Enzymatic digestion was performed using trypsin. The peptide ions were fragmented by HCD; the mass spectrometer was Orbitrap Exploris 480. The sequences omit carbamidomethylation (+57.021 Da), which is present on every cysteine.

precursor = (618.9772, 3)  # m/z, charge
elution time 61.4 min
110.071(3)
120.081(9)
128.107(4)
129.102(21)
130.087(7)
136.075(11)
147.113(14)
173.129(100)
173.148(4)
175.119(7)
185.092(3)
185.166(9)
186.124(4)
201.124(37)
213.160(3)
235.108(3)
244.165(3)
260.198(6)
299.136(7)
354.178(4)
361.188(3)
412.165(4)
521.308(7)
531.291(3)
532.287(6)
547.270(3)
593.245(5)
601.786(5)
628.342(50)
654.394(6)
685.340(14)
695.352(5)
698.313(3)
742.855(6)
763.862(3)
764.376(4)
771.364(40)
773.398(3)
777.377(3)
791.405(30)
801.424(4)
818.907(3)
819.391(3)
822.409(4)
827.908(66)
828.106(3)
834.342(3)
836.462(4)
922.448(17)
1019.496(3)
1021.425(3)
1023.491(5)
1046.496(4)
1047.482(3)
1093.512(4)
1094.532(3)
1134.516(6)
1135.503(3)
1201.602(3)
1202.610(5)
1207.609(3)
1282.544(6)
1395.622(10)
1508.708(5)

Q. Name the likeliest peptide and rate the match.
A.
  TVIGDYLGERDDFNIK [90%]

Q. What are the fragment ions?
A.
| m/z | ion |
|---|---|
| 173.13 | a2 |
| 827.91 | y14++ |
| 771.36 | y13++ |
| 201.12 | b2 |
| 129.10 | y1-H2O |
| 147.11 | y1 |
| 685.34 | y11++ |
| 136.08 | immonium Y |
| 120.08 | immonium F |
| 185.17 | internal VI-CO |
| 130.09 | y1-NH3 |
| 521.31 | y4 |
| 260.20 | y2 |
| 742.86 | y12++ |
| 601.79 | b11-NH3++ |
| 801.42 | b8-H2O |
| 547.27 | y9++ |
| 213.16 | internal VI |
| 818.91 | y14-H2O++ |
| 819.39 | y14-NH3++ |

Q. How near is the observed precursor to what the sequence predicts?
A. Theoretical m/z 618.9793; mass error -3.3 ppm.

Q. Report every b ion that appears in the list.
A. b2.

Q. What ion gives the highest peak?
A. At m/z 173.129 the ion is a2, which denotes the first 2 residues (TV), charge 1+, minus CO.

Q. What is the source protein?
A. Cytohesin-3 (Cyth3, O08967), residues 114 to 129.